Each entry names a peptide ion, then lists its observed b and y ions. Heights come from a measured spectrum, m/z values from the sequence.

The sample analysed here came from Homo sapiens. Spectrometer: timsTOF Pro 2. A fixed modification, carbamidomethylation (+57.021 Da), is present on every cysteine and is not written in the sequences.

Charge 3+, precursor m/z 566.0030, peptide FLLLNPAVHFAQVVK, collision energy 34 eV
246.181 = 19.2 "y2"
261.160 = 14.4 "b2"
414.740 = 48.0 "y7++"
464.274 = 73.6 "y8++"
499.793 = 100.0 "y9++"
548.319 = 62.4 "y10++"
605.341 = 72.0 "y11++"
691.414 = 56.0 "y6"
828.473 = 27.2 "y7"
927.541 = 52.8 "y8"
1095.631 = 53.6 "y10"
1209.674 = 7.2 "y11"

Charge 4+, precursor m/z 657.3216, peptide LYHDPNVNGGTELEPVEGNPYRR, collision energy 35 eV
370.672 = 84.7 "b6++"
381.704 = 86.7 "y6++"
414.214 = 58.2 "b3"
446.225 = 70.4 "y7++"
477.227 = 38.8 "b8++"
495.759 = 85.7 "y8++"
529.241 = 94.9 "b4"
544.286 = 93.9 "y9++"
591.336 = 35.7 "y4"
608.807 = 87.7 "y10++"
626.293 = 49.0 "b5"
665.349 = 79.6 "y11++"
729.870 = 100.0 "y12++"
740.336 = 54.1 "b6"
762.401 = 55.1 "y6"
780.394 = 63.3 "y13++"
837.416 = 90.8 "y15++"
839.405 = 27.5 "b7"
891.443 = 10.2 "y7"
894.437 = 33.7 "y16++"
1067.490 = 29.6 "b10"
1087.564 = 44.9 "y9"
1168.538 = 24.5 "b11"

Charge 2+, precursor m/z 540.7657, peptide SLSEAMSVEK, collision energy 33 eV
276.155 = 49.0 "y2"
375.224 = 68.0 "y3"
462.256 = 64.6 "y4"
488.235 = 51.7 "b5"
593.296 = 100.0 "y5"
664.333 = 32.6 "y6"
793.376 = 15.6 "y7"
880.408 = 61.9 "y8"
934.419 = 28.6 "b9"

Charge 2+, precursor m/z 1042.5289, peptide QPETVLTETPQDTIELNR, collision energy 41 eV
226.119 = 100.0 "b2"
555.277 = 47.8 "b5"
668.361 = 46.9 "b6"
745.420 = 20.3 "y6"
769.409 = 43.4 "b7"
898.452 = 8.0 "b8"
999.499 = 30.1 "b9"
1085.559 = 24.8 "y9"
1186.606 = 63.7 "y10"
1339.638 = 15.9 "b12"
1416.697 = 38.1 "y12"
1529.781 = 21.2 "y13"

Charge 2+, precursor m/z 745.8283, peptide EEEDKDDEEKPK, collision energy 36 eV
244.166 = 52.0 "y2"
372.261 = 57.9 "y3"
501.303 = 41.2 "y4"
630.346 = 43.1 "y5"
631.257 = 22.5 "b5"
745.373 = 49.0 "y6"
860.400 = 72.6 "y7"
861.311 = 100.0 "b7"
988.495 = 46.1 "y8"
990.353 = 62.7 "b8"
1103.521 = 18.6 "y9"
1119.396 = 12.7 "b9"
1247.491 = 85.3 "b10"

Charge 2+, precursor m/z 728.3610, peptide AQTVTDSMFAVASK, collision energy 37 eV
301.151 = 35.0 "b3"
475.287 = 72.7 "y5"
622.356 = 9.4 "y6"
753.396 = 27.3 "y7"
840.428 = 100.0 "y8"
955.455 = 62.4 "y9"
1056.503 = 17.1 "y10"
1155.571 = 66.7 "y11"
1256.619 = 65.8 "y12"

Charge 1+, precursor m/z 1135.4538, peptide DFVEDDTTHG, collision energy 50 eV
314.146 = 72.1 "y3"
362.171 = 66.4 "b3"
415.194 = 22.1 "y4"
530.221 = 22.1 "y5"
645.247 = 60.6 "y6"
721.268 = 100.0 "b6"
774.290 = 42.3 "y7"
1020.427 = 40.4 "y9"
1060.422 = 22.1 "b9"

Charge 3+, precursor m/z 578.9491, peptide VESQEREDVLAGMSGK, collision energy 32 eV
291.166 = 40.7 "y3"
479.228 = 40.7 "y5"
487.215 = 72.0 "b8++"
550.265 = 100.0 "y6"
581.798 = 29.7 "y11++"
663.349 = 39.8 "y7"
710.348 = 68.7 "y13++"
753.865 = 100.0 "y14++"
762.418 = 52.5 "y8"
818.386 = 84.8 "y15++"
973.422 = 87.3 "b8"
1072.491 = 44.1 "b9"

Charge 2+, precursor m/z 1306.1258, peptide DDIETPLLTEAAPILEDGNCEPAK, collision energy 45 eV
315.203 = 100.0 "y3"
574.235 = 71.6 "b5"
604.276 = 22.2 "y5"
784.372 = 65.4 "b7"
897.456 = 65.4 "b8"
1019.410 = 55.6 "y9"
1269.621 = 58.0 "b12"
1342.631 = 37.0 "y12"
1413.668 = 24.7 "y13"